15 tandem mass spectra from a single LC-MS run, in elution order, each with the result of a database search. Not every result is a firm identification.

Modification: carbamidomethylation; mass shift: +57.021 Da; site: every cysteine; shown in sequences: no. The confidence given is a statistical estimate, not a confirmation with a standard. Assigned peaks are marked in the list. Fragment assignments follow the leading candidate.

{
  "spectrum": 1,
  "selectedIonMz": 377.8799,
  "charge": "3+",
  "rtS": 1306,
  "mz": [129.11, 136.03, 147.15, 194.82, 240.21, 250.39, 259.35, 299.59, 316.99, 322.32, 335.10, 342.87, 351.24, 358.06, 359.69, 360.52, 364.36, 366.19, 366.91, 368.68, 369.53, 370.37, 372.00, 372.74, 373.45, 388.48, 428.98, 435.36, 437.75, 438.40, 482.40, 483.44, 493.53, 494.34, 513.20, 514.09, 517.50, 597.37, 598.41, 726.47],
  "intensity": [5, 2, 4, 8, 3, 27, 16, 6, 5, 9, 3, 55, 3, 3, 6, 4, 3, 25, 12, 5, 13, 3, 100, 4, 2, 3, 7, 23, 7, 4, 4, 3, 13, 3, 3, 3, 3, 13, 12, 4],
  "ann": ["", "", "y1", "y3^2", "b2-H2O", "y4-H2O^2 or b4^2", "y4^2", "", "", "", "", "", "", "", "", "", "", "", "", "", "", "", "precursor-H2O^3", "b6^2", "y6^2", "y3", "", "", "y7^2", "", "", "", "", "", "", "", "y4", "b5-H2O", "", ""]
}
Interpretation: EKELDELKK
Estimated probability: 90%
Explained intensity: 44%

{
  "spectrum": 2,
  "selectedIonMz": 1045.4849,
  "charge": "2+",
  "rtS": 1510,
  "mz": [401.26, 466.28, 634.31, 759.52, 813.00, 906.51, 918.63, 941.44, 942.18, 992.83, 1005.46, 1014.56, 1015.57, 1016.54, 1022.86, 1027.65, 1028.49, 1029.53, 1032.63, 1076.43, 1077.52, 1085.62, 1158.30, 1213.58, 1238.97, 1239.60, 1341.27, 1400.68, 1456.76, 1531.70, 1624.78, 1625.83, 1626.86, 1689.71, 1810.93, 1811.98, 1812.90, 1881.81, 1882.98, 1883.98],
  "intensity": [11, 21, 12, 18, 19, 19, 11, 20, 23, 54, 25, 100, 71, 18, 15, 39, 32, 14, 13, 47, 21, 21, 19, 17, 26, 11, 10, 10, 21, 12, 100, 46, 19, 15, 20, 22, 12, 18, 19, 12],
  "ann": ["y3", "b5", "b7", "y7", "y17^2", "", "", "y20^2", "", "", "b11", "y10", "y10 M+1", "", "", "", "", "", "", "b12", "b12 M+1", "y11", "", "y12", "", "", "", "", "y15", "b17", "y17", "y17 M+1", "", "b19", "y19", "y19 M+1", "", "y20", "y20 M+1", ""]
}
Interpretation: HAAGEPAGGEQAPASAESAPER
Estimated probability: 90%
Explained intensity: 65%
Taxon: Mus musculus

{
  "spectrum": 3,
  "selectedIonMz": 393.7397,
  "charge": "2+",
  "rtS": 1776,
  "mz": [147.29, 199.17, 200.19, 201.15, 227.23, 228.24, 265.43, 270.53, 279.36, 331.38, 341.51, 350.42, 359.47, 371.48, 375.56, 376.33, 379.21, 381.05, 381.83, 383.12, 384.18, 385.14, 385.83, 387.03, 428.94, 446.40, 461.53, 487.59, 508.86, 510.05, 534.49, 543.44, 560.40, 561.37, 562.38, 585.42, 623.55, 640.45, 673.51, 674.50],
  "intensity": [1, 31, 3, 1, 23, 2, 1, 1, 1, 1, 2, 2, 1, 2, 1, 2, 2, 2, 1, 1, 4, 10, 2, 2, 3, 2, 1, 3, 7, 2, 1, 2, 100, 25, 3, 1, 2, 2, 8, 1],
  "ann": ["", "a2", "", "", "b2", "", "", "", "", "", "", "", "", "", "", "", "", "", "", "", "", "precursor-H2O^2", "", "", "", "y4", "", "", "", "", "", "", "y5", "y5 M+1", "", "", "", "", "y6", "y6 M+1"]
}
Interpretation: LLNGELK
Estimated probability: 90%
Explained intensity: 75%
Taxon: Mus musculus

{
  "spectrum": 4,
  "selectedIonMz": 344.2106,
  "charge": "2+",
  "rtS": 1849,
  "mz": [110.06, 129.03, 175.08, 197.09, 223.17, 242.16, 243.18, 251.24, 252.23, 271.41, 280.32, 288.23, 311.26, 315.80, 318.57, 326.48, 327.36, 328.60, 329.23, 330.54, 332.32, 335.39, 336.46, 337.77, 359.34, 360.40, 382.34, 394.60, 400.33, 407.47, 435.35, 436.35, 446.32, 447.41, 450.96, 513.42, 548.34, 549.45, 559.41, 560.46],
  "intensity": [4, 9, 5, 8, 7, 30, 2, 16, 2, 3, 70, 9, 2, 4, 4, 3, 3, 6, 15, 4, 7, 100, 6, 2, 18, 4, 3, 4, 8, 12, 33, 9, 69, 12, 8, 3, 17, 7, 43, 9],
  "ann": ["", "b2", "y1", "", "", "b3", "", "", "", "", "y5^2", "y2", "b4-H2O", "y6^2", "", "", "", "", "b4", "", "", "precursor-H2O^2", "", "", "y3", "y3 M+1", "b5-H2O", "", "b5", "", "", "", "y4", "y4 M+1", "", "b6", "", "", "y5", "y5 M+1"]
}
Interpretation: GALSALR
Estimated probability: 99%
Explained intensity: 71%
Taxon: Mus musculus

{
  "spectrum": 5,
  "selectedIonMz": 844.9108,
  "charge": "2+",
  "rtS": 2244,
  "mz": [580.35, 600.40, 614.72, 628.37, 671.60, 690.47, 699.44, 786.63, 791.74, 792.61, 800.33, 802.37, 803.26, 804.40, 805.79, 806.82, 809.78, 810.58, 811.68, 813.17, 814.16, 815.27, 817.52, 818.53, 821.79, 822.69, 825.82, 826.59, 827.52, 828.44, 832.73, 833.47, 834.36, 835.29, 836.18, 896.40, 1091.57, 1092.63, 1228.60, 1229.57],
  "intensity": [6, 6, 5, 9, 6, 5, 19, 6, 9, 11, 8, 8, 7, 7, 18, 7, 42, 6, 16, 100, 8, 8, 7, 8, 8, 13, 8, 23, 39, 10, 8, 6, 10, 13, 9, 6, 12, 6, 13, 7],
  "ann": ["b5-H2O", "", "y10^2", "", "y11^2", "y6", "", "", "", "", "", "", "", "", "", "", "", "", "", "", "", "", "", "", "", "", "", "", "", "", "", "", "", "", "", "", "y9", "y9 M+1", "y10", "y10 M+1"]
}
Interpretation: TM(ox)VLHCQLSAEEVR
Estimated probability: 90%
Explained intensity: 12%

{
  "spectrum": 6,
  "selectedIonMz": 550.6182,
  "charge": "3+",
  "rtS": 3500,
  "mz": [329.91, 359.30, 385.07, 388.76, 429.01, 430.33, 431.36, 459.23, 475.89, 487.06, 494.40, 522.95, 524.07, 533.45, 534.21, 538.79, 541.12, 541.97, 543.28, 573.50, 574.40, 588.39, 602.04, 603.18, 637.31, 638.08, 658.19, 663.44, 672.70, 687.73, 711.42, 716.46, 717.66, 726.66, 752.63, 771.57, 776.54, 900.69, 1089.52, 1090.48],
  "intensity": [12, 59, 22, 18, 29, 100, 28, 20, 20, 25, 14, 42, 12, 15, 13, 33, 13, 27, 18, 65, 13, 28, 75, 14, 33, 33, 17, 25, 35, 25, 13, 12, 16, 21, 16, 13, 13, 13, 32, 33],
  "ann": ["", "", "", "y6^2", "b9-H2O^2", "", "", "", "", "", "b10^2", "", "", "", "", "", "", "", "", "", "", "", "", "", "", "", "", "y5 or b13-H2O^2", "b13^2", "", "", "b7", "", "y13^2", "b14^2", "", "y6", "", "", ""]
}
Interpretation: VVSSTELSALENICK
Estimated probability: 90%
Next best: EFDLTKEEDLAALR - 5%
More than one peptide fits the precursor and some of the fragments.
Explained intensity: 17%
Taxon: Mus musculus

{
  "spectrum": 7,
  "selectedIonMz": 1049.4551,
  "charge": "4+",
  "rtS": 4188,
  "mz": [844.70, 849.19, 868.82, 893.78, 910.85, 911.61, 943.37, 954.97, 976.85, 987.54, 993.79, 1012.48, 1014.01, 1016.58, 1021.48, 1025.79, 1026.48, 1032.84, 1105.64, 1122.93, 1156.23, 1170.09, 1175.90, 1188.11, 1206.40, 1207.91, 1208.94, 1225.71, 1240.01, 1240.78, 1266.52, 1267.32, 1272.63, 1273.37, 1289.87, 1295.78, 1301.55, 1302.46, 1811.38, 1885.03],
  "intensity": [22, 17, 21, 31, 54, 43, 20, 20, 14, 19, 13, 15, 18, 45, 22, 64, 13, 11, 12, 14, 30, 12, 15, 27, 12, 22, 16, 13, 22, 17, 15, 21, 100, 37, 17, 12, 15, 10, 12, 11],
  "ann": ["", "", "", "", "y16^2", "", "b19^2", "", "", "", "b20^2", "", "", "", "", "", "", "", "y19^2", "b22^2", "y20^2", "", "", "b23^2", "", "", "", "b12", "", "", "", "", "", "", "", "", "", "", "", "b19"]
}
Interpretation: LGLGIDEDDPTVDDTSAAVTEEMPPLEGDDDTSRM(ox)EEVD
Estimated probability: 60%

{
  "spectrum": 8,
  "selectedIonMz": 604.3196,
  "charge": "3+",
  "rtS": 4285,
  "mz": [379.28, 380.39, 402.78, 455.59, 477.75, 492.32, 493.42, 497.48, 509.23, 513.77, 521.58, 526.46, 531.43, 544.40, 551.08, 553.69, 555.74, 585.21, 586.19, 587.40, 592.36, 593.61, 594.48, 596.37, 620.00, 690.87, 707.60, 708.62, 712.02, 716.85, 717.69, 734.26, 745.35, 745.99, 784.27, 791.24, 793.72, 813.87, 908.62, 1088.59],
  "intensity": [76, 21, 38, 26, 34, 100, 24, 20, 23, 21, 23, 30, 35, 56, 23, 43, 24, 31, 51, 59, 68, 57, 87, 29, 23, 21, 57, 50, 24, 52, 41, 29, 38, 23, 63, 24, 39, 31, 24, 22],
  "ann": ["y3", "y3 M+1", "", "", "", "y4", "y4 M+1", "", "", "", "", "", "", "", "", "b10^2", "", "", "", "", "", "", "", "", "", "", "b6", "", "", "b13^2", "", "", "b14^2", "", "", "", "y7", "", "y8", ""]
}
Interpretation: IIVM(ox)SFPVDSVDIGFR
Estimated probability: 90%
Explained intensity: 30%
Taxon: Mus musculus

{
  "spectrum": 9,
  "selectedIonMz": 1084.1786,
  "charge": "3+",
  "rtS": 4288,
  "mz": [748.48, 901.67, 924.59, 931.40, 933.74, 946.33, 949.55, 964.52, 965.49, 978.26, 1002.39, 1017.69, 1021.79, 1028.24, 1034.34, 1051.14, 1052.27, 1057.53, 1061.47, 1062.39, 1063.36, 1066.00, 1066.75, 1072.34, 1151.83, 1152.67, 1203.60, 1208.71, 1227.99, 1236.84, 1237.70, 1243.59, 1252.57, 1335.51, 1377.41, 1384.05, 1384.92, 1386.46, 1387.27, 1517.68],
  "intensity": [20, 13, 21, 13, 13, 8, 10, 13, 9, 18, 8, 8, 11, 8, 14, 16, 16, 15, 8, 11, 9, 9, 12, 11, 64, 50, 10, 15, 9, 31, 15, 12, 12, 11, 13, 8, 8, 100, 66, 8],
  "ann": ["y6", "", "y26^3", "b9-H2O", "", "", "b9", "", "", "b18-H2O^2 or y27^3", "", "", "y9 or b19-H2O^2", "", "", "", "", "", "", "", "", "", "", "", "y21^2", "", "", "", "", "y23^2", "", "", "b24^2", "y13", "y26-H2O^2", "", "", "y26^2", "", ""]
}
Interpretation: SMTCPTTGIPEEM(ox)LTHIGSVASSVPLEDFK
Estimated probability: 60%

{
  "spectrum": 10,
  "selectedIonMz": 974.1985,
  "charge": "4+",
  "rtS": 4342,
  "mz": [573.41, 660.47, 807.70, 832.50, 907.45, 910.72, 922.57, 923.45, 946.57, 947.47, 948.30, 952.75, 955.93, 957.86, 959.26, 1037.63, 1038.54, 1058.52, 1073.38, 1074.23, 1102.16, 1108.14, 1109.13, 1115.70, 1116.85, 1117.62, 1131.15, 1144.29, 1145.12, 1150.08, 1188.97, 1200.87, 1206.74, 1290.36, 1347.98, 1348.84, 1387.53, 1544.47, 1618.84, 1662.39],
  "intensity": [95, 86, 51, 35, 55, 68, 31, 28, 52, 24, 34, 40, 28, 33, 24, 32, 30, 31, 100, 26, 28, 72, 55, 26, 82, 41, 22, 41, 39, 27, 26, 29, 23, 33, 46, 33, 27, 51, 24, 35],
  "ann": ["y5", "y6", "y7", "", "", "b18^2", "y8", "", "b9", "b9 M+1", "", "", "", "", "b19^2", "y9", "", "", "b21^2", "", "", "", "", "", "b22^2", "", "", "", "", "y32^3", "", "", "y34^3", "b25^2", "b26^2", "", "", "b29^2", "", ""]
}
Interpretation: EFGISPSDIPFSQGGGSRPDLSPSYDYDDFSPSITR
Estimated probability: 90%
Explained intensity: 50%
Taxon: Mus musculus

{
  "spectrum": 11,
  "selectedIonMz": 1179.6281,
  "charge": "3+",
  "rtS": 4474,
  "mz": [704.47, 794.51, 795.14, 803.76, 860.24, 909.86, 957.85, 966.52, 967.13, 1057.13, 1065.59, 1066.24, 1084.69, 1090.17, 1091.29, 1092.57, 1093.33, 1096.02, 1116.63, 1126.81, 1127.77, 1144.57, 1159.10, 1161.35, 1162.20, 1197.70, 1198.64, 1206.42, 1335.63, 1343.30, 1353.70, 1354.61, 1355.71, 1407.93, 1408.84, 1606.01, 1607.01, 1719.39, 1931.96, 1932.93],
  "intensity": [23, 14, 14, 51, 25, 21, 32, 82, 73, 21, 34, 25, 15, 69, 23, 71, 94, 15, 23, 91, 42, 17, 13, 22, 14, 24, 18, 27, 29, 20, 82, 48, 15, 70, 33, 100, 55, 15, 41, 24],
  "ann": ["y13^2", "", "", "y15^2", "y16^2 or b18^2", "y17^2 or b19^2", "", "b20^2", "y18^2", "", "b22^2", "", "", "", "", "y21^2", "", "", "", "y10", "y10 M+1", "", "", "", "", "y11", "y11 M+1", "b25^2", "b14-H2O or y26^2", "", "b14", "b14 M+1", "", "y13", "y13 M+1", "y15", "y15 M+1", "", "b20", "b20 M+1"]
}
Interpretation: EAVRPSAVGEGQGDPPGDVLPTPLAPMPLAEVELK
Estimated probability: 90%
Explained intensity: 70%
Taxon: Mus musculus

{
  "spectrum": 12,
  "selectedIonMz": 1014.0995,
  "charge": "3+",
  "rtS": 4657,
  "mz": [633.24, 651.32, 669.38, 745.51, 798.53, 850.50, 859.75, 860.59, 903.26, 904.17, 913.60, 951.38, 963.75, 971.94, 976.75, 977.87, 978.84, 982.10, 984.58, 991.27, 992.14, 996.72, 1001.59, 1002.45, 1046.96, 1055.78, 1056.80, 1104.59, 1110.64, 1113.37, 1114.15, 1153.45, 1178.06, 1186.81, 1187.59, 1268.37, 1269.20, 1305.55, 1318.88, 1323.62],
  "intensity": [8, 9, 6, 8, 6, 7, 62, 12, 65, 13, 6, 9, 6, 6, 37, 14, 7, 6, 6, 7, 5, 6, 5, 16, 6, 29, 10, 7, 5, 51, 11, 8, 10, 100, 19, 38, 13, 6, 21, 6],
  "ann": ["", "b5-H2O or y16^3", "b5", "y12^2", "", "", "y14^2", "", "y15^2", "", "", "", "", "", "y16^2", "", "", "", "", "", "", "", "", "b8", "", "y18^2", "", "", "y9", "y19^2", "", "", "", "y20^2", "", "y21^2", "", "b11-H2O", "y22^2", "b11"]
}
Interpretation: EDCTYFDASFSPMNQHFLLFCEGPK
Estimated probability: 99%
Explained intensity: 68%
Taxon: Mus musculus

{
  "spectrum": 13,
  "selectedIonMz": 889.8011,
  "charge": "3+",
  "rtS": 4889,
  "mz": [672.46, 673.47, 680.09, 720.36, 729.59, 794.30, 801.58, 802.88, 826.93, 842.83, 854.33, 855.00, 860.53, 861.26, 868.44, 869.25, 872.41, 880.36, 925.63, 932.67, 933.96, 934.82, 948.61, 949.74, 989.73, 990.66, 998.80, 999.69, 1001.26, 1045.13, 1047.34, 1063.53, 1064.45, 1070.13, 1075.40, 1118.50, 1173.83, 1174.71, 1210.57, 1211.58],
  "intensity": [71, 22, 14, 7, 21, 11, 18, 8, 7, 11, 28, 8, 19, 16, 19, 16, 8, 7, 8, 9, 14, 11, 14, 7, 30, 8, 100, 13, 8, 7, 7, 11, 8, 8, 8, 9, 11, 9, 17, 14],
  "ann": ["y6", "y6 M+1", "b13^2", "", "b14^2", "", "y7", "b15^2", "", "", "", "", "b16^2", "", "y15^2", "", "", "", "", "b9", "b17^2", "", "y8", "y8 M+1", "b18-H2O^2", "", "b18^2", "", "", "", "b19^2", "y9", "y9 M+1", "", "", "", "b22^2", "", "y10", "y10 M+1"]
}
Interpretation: TPSPLLHSVPSEIVFDFEPGPVFR
Estimated probability: 90%
Explained intensity: 68%
Taxon: Mus musculus

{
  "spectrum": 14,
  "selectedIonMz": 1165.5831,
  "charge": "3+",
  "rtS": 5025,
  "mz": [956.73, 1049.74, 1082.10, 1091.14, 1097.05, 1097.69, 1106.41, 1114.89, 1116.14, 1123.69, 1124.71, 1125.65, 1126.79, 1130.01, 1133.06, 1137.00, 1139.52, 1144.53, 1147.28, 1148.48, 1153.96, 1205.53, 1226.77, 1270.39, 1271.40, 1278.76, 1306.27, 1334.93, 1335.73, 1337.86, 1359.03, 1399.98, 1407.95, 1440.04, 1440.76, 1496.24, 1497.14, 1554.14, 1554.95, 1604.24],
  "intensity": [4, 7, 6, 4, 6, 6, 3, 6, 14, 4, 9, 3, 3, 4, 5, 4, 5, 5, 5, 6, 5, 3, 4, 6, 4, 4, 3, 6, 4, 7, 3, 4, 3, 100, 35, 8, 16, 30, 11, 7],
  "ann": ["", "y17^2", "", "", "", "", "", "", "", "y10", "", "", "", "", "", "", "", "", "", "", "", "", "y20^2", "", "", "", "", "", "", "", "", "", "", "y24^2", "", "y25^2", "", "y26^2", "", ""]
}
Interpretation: TSTVDLPIESQLLWQLDREM(ox)LGLYTENEGK
Estimated probability: 90%
Explained intensity: 41%
Taxon: Mus musculus

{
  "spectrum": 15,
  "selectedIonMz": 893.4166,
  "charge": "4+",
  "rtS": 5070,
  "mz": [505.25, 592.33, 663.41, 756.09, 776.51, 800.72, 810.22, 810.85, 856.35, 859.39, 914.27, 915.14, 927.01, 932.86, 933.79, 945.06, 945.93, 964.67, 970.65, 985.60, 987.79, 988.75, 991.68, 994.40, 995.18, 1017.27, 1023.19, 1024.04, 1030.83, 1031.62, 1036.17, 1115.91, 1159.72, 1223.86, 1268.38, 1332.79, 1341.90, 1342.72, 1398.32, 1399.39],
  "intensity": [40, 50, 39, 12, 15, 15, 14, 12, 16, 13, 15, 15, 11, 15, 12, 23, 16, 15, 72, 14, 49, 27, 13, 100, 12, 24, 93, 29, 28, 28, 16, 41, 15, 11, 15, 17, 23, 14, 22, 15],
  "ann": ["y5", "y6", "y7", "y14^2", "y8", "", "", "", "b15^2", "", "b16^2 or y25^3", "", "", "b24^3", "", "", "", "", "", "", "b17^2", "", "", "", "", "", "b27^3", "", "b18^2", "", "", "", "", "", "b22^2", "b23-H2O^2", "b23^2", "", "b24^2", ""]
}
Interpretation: HVTYLGCHSDLVTDLDFSPFDDFLLASGSADR
Estimated probability: 90%
Explained intensity: 44%

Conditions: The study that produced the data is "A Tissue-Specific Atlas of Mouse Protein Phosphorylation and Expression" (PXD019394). Sample origin: Mus musculus. Conditions of this sample: run type: fraction series; material: brain; extract: whole proteome, in-gel tryptic digest; fraction: 5. Protease used: trypsin. Data were collected with CID fragmentation on LTQ Orbitrap. Fragments were measured at unit resolution, so match them within 0.5 m/z.